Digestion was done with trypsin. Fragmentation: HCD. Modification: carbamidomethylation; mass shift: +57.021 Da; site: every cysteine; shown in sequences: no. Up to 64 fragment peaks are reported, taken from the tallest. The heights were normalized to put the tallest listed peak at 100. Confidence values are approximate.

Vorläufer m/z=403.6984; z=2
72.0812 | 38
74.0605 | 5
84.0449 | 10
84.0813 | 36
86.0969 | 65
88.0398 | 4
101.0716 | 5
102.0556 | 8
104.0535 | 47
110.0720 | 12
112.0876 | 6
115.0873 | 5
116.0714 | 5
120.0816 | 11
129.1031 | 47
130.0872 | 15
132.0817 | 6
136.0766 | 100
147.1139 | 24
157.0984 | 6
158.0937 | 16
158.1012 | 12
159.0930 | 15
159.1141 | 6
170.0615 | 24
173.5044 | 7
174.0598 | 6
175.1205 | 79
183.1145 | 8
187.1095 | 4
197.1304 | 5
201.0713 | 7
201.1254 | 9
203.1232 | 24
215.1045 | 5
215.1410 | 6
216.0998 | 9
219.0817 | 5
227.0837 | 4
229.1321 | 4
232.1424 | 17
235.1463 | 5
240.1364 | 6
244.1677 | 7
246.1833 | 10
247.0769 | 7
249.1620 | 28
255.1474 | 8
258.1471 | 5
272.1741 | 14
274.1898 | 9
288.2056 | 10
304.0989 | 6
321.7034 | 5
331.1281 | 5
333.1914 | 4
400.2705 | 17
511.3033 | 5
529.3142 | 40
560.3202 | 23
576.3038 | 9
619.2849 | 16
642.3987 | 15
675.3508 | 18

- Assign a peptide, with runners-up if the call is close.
    MDGVASAR, 98%

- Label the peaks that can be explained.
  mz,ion
72.08,imm V
88.04,imm D
104.05,imm M
112.09,imm R-NH3
158.09,y1-NH3
175.12,y1
219.08,a2
229.13,y2-NH3
240.14,internal VAS-H2O
247.08,b2
258.15,internal VAS
304.10,b3
333.19,y3
560.32,y6
675.35,y7

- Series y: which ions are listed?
  y1, y3, y6 and y7.

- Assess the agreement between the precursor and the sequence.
  The theoretical m/z is 403.6949, which gives an error of +8.7 ppm.

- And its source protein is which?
  Glutamate--tRNA ligase, cytoplasmic (GUS1, P46655), residues 308 to 315.